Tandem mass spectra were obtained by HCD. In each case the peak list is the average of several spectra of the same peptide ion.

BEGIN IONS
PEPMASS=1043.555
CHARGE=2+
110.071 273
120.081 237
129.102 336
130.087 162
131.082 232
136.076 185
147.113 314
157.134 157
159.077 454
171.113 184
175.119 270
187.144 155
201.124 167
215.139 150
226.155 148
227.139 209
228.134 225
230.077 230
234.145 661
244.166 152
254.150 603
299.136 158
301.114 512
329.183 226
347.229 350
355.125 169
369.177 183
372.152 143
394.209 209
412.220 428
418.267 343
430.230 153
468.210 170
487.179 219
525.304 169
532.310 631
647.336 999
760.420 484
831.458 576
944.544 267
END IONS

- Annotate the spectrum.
  y1 +K = 147.113 | y2 +S = 234.145 | y3 +L = 347.229 | y4 +A = 418.267 | y5 +N = 532.310 | y6 +N[+0.9840] = 647.336 | y7 +L = 760.420 | y8 +A = 831.458 | y9 +L = 944.544 | b2 +SA = 159.077 | b4 +LG = 329.183 | b5 +T = 430.230 | y1-H2O = 129.102 | y1-NH3 = 130.087 | b3-H2O = 254.150 | b5-H2O = 412.220 | b6-H2O = 525.304 | a2 = 131.082 | a3 = 244.166 | internal LG = 171.113 | internal TL-CO = 187.144 | internal LS = 201.124 | internal TL = 215.139 | internal LN = 228.134 | internal N[+0.9840]N = 230.077 | internal N[+0.9840]NA = 301.114 | internal NEQ = 372.152 | internal NEQD = 487.179

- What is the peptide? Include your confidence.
  SALGTLNEQDLLALN[+0.9840]NALSK
Confidence in the match: highly likely